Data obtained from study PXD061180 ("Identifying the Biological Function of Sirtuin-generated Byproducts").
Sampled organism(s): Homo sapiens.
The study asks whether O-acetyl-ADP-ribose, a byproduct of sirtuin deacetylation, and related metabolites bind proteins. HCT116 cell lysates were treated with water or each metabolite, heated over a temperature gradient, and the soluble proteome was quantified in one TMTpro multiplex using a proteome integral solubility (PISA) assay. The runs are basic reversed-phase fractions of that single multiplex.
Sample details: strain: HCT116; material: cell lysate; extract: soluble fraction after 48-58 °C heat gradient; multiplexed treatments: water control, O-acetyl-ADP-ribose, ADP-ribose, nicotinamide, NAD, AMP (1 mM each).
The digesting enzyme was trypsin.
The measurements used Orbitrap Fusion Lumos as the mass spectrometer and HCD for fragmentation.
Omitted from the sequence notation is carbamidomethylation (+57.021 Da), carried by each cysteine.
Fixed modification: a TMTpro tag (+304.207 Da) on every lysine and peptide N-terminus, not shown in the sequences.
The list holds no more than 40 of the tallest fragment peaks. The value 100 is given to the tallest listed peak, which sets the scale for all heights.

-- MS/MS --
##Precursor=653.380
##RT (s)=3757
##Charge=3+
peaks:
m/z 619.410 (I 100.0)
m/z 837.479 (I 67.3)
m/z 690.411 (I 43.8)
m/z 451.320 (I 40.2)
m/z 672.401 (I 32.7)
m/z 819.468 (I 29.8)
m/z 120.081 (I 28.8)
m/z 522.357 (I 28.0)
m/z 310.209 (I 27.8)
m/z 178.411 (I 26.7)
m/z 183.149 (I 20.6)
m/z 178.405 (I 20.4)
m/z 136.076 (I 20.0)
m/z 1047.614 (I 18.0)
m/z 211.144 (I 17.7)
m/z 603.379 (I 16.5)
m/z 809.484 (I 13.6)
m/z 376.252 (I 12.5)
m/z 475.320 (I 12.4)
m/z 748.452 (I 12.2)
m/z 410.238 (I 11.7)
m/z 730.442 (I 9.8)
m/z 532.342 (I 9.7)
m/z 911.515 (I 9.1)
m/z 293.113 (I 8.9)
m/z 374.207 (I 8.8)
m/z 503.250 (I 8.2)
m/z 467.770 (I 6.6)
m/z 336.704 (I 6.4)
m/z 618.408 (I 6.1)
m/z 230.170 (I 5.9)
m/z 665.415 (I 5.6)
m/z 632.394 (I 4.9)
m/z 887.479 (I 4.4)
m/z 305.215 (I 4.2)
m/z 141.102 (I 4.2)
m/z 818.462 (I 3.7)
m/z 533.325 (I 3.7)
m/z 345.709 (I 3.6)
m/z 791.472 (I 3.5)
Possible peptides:
- AVGASFPLYEPAK 0.99
PTMs: only the fixed ones
Intensity explained: 84%
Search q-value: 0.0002
Observed mass: 1957.118 Da
Residues the ladder does not order: P7-L8
Fragment assignments:
y3: 619.410
b6: 837.479
b5: 690.411
y1: 451.320
b5-H2O: 672.401
b6-H2O: 819.468
immonium F: 120.081
y2: 522.357
y3 2+: 310.209
internal PL-CO: 183.149
immonium Y: 136.076
b8: 1047.614
internal PL: 211.144
b4: 603.379
a6: 809.484
b1: 376.252
b2: 475.320
y4: 748.452
y4-H2O: 730.442
b3: 532.342
y5: 911.515
internal YE: 293.113
internal PLY: 374.207
internal PLYE: 503.250
whole tag: 305.215